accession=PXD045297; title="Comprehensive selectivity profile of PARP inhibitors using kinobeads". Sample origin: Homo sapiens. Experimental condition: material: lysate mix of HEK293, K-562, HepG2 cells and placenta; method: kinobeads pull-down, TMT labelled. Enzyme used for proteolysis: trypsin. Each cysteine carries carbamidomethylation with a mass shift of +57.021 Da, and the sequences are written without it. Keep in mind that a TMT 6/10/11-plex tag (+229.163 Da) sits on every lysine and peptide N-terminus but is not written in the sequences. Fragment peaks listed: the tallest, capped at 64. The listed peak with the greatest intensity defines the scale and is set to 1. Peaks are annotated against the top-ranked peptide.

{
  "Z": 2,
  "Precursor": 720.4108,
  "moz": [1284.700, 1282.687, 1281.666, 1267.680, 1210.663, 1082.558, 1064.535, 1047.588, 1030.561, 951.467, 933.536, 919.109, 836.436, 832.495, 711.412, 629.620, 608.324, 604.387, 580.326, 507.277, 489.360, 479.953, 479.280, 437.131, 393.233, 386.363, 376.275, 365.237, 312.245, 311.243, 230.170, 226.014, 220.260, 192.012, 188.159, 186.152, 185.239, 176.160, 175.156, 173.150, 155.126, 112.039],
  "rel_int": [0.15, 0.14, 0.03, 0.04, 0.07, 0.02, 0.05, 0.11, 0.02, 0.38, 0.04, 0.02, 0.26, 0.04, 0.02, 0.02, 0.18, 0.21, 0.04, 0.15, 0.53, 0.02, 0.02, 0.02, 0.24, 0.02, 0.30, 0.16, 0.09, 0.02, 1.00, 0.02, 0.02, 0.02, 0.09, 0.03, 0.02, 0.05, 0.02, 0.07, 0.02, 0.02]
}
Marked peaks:
* 230.170 = intact tag
* 365.237 = a1
* 376.275 = y1
* 393.233 = b1
* 479.280 = a2
* 489.360 = y2
* 507.277 = b2
* 580.326 = a3
* 604.387 = y3
* 608.324 = b3
* 711.412 = prec-H2O^2
* 832.495 = y5
* 836.436 = b5
* 933.536 = y6
* 951.467 = b6
* 1030.561 = y7-NH3
* 1047.588 = y7
Rank 1: YNTIDDLK - 99%
Modifications: only the fixed ones; Chemical formula: C59[13C]8H108N12[15N]2O20; Precursor error: -0.2 ppm; Species: Homo sapiens; Termini: one end was not made by the enzyme; Order taken from the database: I4-D5